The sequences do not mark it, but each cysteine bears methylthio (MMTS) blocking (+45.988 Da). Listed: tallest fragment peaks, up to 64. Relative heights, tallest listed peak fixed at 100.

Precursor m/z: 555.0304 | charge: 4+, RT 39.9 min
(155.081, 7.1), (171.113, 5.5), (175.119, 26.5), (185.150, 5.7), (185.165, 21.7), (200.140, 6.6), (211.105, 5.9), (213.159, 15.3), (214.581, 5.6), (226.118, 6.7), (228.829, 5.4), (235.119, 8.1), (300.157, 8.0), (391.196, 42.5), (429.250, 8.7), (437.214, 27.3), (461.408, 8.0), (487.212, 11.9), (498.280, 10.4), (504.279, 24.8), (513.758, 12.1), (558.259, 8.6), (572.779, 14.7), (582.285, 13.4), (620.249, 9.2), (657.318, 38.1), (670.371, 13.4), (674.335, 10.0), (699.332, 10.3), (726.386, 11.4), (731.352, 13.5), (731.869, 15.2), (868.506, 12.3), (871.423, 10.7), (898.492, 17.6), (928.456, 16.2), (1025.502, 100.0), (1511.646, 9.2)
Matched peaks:
1025.502 → y9
391.196 → y3
657.318 → b6
437.214 → int. DAIH
175.119 → y1
504.279 → y4
928.456 → y8
572.779 → y10-H2O(2+)
731.352 → y13(2+)
487.212 → int. KEND
871.423 → b8
235.119 → int. HP
300.157 → int. DAI
155.081 → int. PG
200.140 → int. AK
171.113 → b2
Interpretation: VAKENDVDAIHPGYGFLSER
Confidence in the match: probable
Other candidates: none
Mods: none; Molecular formula: C98H149N27O32; Backbone bonds with an ion: 9 of 19; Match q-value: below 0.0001; Precursor neutral mass: 2216.092 Da; Order not fixed by the main ion series: V1-A2, K3-D6, A9-H11, G13-F16, S18-E19

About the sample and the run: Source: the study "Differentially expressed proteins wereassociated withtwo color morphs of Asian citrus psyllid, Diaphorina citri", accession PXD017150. Source species: Diaphorina citri. Digest: trypsin. MS used: Q Exactive.